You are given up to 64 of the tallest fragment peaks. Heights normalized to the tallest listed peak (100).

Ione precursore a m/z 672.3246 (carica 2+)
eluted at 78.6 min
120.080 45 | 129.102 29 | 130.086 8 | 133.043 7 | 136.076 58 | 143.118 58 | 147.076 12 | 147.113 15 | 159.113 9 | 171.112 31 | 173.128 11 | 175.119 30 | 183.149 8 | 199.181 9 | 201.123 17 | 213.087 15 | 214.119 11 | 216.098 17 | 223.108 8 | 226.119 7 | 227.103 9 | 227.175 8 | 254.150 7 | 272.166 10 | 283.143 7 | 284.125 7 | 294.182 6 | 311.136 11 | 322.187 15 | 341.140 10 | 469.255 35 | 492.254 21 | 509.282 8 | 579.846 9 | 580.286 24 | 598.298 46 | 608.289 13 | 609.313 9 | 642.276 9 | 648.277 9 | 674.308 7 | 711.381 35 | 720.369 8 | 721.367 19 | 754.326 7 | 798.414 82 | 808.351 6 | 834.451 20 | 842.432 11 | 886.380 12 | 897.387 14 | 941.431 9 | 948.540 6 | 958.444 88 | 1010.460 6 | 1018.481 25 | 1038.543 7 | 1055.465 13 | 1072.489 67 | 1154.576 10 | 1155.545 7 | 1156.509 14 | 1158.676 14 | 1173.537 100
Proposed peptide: AVTNC[+57.0215]SLEFFR
Chance of being right: 99%
Lower-ranked matches: -
Modified residues: carbamidomethylation on C5 | Precursor mass error: +0.5 ppm | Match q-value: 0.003 | Precursor neutral mass: 1342.635 Da
Explained peaks: 120.080 imm F; 133.043 imm C(cam); 143.118 a2; 171.112 b2; 173.128 internal-VT-CO; 175.119 y1; 201.123 internal-VT; 216.098 internal-TN; 254.150 b3-H2O; 322.187 y2; 469.255 y3; 580.286 y4-H2O; 598.298 y4; 711.381 y5; 798.414 y6; 958.444 y7; 1055.465 y8-NH3; 1072.489 y8; 1156.509 y9-NH3; 1173.537 y9

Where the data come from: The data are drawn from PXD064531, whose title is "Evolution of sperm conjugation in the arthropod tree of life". Conditions of this sample: organism: Cuerna striata; material: spermatostyles (pooled from several males); extract: SDS-PAGE gel slice, in-gel tryptic digest; fraction: gel slice 4. The digestion used trypsin. MS instrument: Orbitrap Fusion Lumos.